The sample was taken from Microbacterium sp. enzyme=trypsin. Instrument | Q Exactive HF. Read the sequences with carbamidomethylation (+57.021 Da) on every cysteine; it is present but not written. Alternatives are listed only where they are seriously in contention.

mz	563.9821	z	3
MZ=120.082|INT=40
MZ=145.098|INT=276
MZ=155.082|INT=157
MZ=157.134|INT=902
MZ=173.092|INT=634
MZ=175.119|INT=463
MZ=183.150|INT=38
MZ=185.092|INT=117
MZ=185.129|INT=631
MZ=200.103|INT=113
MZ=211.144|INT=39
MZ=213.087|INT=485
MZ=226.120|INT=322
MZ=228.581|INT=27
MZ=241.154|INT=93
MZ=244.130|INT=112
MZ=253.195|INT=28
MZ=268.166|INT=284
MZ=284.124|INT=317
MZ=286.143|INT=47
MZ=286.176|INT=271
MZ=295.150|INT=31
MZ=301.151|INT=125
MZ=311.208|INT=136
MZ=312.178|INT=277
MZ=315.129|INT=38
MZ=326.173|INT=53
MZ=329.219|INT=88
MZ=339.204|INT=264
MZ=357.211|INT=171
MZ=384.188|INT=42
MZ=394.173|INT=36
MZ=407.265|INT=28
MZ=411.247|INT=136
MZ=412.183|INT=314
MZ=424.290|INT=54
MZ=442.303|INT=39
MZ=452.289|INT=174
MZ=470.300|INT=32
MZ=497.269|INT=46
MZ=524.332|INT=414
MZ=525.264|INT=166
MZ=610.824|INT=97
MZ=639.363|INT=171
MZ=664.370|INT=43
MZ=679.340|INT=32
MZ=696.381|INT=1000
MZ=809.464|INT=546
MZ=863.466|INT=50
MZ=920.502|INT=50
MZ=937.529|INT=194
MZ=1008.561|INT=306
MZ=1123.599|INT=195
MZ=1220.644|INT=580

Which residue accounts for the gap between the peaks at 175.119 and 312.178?
gap=137.059; residue=histidine (H); residue mass=137.059

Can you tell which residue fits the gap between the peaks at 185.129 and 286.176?
Taking the difference yields 101.047, in agreement with threonine (T), residue mass 101.048.

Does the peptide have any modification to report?
Nope.

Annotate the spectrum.
y(1) +R 175.119, y(2) +H 312.178, y(3) +V 411.247, y(4) +L 524.332, y(5) +D 639.363, y(6) +G 696.381, y(7) +L 809.464, y(8) +Q 937.529, y(9) +A 1008.561, y(11) +PD 1220.644, y(11)++ 610.824, b(2) +LA 185.129, b(3) +T 286.176, b(4) +A 357.211, b(5) +L 470.300, y(2)-NH3 295.150, y(8)-NH3 920.502, b(3)-H2O 268.166, b(4)-H2O 339.204, b(5)-H2O 452.289, b(7)-H2O 664.370, b(9)-H2O 863.466, a(2) 157.134, a(4) 329.219, a(5) 442.303, int AT-CO 145.098, int AT-H2O 155.082, int AT 173.092, int LP-CO 183.150, int PD-CO 185.092, int AQ 200.103, int LP 211.144, int PD 213.087, int ATA-H2O 226.120, int ATA 244.130, int PDA 284.124, int LGD 286.143, int DAQ 315.129, int LPD 326.173, int PDAQ 412.183

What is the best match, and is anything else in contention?
LATALPDAQLGDLVHR
Estimated confidence: 99%

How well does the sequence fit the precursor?
A theoretical m/z of 563.9809 puts the error at +2.1 ppm.

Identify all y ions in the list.
y1, y2, y3, y4, y5, y6, y7, y8, y9 and y11.

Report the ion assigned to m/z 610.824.
m/z 610.824: y(11)++, the last 11 residues (PDAQLGDLVHR), charge 2+.

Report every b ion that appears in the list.
b2, b3, b4 and b5.